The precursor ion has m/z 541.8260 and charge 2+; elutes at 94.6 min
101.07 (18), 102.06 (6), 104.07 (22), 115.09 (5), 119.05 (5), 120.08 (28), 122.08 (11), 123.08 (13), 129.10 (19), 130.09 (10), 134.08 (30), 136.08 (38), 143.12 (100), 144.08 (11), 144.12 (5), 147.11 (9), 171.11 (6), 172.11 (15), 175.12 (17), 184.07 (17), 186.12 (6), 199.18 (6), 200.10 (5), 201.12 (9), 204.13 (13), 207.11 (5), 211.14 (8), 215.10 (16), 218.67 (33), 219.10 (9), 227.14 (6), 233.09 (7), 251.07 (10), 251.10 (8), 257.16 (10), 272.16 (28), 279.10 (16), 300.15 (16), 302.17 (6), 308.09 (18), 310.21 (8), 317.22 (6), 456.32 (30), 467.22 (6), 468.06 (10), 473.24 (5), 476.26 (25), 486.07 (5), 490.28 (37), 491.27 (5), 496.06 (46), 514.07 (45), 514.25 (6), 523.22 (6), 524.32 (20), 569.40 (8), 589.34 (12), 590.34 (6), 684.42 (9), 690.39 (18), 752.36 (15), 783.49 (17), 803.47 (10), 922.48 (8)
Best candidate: (+57.02)-LEVDIPLVK
Confidence in the match: 0.60
Runners-up: LE(+57.02)VDIPLVK, probability 0.15
The doubt is over which residue is modified.
Precursor neutral mass: 1081.637 Da
Peak labels for the first candidate: 147.11: y1; 456.32: y4; 569.40: y5; 684.42: y6; 783.49: y7; 171.11: b1; 300.15: b2; 514.25: b4; 129.10: y1-H2O; 130.09: y1-NH3; 143.12: a1; 272.16: a2; 310.21: PLV internal; 102.06: immonium E; 144.12: a1 M+1

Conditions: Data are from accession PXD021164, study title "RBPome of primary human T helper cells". The biological material was derived from Homo sapiens. Sample details: material: CD4+ T helper cells (TH0 culture); treatment: UV crosslinking; extract: oligo-dT RNA interactome capture eluate, RNase treated. For digestion, trypsin was used. Instrument: Q Exactive HF, HCD.